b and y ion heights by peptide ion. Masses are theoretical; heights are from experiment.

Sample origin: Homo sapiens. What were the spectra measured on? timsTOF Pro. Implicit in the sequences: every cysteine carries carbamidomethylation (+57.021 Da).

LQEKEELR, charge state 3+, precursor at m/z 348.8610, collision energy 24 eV
288.203 (25) = y2
417.246 (13) = y3
466.246 (19) = y7++
546.288 (100) = y4
674.383 (25) = y5
803.426 (15) = y6

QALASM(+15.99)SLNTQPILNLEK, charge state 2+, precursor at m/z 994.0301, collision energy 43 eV
276.155 (59) = y2
313.187 (100) = b3
384.224 (41) = b4
389.239 (78) = y3
471.256 (63) = b5
503.282 (67) = y4
616.366 (84) = y5
618.292 (10) = b6
729.451 (11) = y6
818.408 (51) = b8
826.503 (55) = y7
932.451 (40) = b9
954.562 (48) = y8
1033.498 (57) = b10
1055.609 (63) = y9
1161.557 (59) = b11
1169.652 (11) = y10
1282.737 (40) = y11
1371.694 (10) = b13
1674.873 (22) = y15

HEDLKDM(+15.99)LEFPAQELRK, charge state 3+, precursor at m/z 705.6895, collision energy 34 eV
267.109 (77) = b2
416.298 (38) = y3
421.248 (85) = y7++
443.192 (79) = b7++
494.782 (28) = y8++
545.341 (54) = y4
559.304 (76) = y9++
564.255 (90) = b9++
615.846 (77) = y10++
623.315 (38) = b5
637.790 (71) = b10++
673.399 (30) = y5
686.316 (78) = b11++
744.436 (100) = y6
841.489 (63) = y7
850.385 (69) = b14++
924.980 (62) = y15++
988.557 (11) = y8
989.501 (93) = y16++
1117.600 (23) = y9
1230.684 (67) = y10
1274.572 (11) = b10

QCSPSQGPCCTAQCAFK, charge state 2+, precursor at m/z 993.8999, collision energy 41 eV
289.096 (92) = b2
365.218 (34) = y3
376.129 (58) = b3
525.249 (100) = y4
560.213 (68) = b5
653.308 (93) = y5
688.272 (74) = b6
724.345 (46) = y6
745.293 (43) = b7
825.392 (12) = y7
985.423 (50) = y8
1162.407 (63) = b10
1242.506 (12) = y10
1299.528 (42) = y11
1334.492 (52) = b12
1514.619 (46) = y13
1611.671 (46) = y14

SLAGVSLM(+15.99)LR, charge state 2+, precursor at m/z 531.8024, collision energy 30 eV
272.160 (29) = b3
288.203 (17) = y2
329.182 (22) = b4
428.250 (8) = b5
435.238 (7) = y3
548.323 (42) = y4
635.354 (100) = y5
734.423 (4) = y6
791.444 (17) = y7
862.482 (78) = y8

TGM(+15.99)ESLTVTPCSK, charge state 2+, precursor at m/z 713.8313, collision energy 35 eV
234.145 (31) = y2
394.175 (38) = y3
435.154 (81) = b4
491.228 (100) = y4
522.186 (40) = b5
592.276 (41) = y5
635.271 (41) = b6
691.344 (33) = y6
736.318 (22) = b7
792.392 (41) = y7
835.387 (27) = b8
905.476 (17) = y8
992.508 (56) = y9
1121.551 (18) = y10

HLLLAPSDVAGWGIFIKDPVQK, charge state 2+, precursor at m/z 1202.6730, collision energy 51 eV
364.234 (49) = b3
471.293 (100) = y4
477.318 (36) = b4
548.355 (60) = b5
1144.672 (42) = y10

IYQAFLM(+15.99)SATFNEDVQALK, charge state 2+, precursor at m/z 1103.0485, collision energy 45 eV
331.234 (45) = y3
405.213 (33) = b3
459.293 (100) = y4
476.250 (20) = b4
558.361 (44) = y5
623.319 (65) = b5
673.388 (16) = y6
736.403 (45) = b6
802.430 (38) = y7
883.438 (39) = b7
916.473 (23) = y8
1041.507 (8) = b9
1063.542 (29) = y9
1164.589 (41) = y10
1235.627 (31) = y11
1322.659 (42) = y12
1469.694 (44) = y13
1582.778 (7) = y14

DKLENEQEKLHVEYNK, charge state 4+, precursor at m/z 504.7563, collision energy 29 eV
244.129 (46) = b2
261.156 (71) = y2
357.213 (66) = b3
395.198 (47) = y6++
424.219 (87) = y3
451.740 (92) = y7++
486.256 (13) = b4
553.262 (100) = y4
600.299 (68) = b5
614.314 (29) = b10++
644.338 (78) = y10++
652.330 (11) = y5
682.844 (60) = b11++
708.859 (46) = y11++
729.341 (52) = b6
789.389 (78) = y6
857.400 (11) = b7
902.473 (36) = y7
986.443 (14) = b8
1030.568 (28) = y8
1114.537 (53) = b9
1227.622 (60) = b10

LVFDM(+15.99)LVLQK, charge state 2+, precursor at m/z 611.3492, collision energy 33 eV
388.255 (100) = y3
622.291 (38) = b5
747.443 (33) = y6
862.470 (77) = y7
1009.539 (77) = y8

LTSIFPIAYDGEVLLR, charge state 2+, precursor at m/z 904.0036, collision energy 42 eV
215.139 (46) = b2
302.171 (59) = b3
401.287 (27) = y3
415.255 (28) = b4
500.355 (33) = y4
562.324 (53) = b5
659.376 (12) = b6
686.420 (100) = y6
772.460 (53) = b7
801.446 (16) = y7
843.497 (7) = b8
964.510 (31) = y8
1006.561 (23) = b9
1035.547 (32) = y9
1148.631 (6) = y10
1245.684 (44) = y11
1392.752 (23) = y12
1592.868 (14) = y14

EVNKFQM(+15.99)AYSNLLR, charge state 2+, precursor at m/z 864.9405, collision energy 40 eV
288.203 (81) = y2
343.161 (100) = b3
401.287 (38) = y3
471.256 (51) = b4
515.330 (53) = y4
602.362 (12) = y5
618.325 (56) = b5
746.383 (72) = b6
765.425 (24) = y6
836.462 (39) = y7
893.419 (33) = b7
964.456 (36) = b8
983.498 (45) = y8
1111.556 (67) = y9
1127.519 (22) = b9
1258.625 (48) = y10

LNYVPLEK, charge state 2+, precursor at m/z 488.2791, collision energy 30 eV
228.134 (25) = b2
276.155 (15) = y2
389.239 (34) = y3
391.198 (11) = b3
486.292 (100) = y4
585.361 (11) = y5
587.319 (12) = b5
748.424 (13) = y6
862.467 (8) = y7